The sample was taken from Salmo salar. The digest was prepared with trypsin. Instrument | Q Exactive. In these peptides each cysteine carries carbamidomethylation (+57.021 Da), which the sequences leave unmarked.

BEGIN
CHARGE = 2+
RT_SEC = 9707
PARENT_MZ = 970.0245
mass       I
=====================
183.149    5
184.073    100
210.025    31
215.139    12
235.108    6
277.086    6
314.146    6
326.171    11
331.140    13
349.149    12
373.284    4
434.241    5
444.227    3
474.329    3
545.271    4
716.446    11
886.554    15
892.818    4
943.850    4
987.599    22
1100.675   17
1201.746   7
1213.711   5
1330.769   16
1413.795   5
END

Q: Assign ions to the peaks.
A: 235.108 = b2, 331.140 = b3-H2O, 349.149 = b3, 373.284 = y3, 444.227 = b4-H2O, 474.329 = y4, 545.271 = b5-CH4SO, 716.446 = y6, 886.554 = y8, 987.599 = y9, 1100.675 = y10, 1201.746 = y11, 1330.769 = y12

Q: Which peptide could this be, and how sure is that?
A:
1) FSNLM(+15.99)ETITGIIETLIK, probability 99%

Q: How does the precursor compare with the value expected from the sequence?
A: The expected m/z is 970.0265, making the error -2.0 ppm.

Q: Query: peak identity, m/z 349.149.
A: m/z 349.149 is labelled b3, which refers to the first 3 residues (FSN), charge 1+.